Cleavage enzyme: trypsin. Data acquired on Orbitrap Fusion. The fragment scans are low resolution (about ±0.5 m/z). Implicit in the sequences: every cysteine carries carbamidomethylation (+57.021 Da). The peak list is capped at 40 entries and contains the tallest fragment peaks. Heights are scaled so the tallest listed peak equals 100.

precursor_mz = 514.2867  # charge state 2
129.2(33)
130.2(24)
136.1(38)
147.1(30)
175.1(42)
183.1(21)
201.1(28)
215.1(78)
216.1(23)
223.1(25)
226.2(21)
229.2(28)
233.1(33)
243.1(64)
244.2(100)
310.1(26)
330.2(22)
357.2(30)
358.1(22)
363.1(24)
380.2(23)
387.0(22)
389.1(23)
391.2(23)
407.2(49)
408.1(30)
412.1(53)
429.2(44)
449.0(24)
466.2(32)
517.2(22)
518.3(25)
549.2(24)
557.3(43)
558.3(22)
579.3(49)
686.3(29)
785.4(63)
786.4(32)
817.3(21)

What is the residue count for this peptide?
Residues: 9.

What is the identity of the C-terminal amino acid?
Lysine [K].

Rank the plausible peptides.
LEVEAELPK [99%]

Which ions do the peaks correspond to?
{"147.1": "y1", "215.1": "a2", "226.2": "y2-H2O", "243.1": "b2", "244.2": "y2", "357.2": "y3", "557.3": "y5", "686.3": "y6", "785.4": "y7", "786.4": "y7 isotope"}